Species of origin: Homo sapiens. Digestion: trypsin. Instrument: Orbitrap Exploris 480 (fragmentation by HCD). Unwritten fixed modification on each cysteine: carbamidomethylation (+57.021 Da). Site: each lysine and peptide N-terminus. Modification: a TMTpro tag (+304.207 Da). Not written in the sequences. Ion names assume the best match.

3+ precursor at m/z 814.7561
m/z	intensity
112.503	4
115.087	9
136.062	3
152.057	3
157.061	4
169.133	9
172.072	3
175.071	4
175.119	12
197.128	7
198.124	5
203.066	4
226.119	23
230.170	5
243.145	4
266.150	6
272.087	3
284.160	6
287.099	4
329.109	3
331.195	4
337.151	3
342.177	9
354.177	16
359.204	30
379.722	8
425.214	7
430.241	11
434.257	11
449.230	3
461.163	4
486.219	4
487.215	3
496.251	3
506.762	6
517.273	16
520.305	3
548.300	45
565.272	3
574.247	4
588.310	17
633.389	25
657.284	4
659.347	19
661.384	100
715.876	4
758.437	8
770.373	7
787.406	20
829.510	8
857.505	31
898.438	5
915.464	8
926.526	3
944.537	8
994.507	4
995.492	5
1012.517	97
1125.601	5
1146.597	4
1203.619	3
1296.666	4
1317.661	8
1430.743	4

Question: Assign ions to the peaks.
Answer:
m/z 157.061: int(SS-H2O)
m/z 169.133: int(PV-CO)
m/z 172.072: int(GN)
m/z 175.071: int(SS)
m/z 175.119: y1
m/z 197.128: int(PV)
m/z 198.124: int(PQ-CO)
m/z 203.066: int(SD)
m/z 226.119: int(PQ)
m/z 266.150: int(PVS-H2O)
m/z 284.160: int(PVS)
m/z 287.099: int(DGN)
m/z 342.177: y3-NH3
m/z 354.177: int(PQQ)
m/z 359.204: y3
m/z 425.214: int(PQQA)
m/z 430.241: y4
m/z 434.257: b1
m/z 449.230: y9-H2O^2
m/z 486.219: int(PVSSD)
m/z 496.251: int(PQQAA)
m/z 506.762: y10^2
m/z 517.273: y5
m/z 520.305: a2
m/z 548.300: b2
m/z 588.310: y6
m/z 633.389: a3
m/z 659.347: y7
m/z 661.384: b3
m/z 758.437: b4
m/z 770.373: y8-NH3
m/z 787.406: y8
m/z 829.510: a5
m/z 857.505: b5
m/z 898.438: y9-NH3
m/z 915.464: y9
m/z 926.526: b6-H2O
m/z 944.537: b6
m/z 994.507: y10-H2O
m/z 995.492: y10-NH3
m/z 1012.517: y10
m/z 1125.601: y11
m/z 1146.597: b8
m/z 1203.619: b9
m/z 1296.666: y13
m/z 1317.661: b10
m/z 1430.743: b11

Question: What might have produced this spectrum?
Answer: ENLPVSSDGNLPQQAASAPSR, almost certain, 99%

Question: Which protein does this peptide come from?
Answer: Apoptosis-stimulating of p53 protein 2 (TP53BP2, Q13625), residues 323 to 343.

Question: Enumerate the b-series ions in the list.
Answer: b1, b2, b3, b4, b5, b6, b8, b9, b10 and b11.

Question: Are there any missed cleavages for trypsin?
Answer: No missed sites.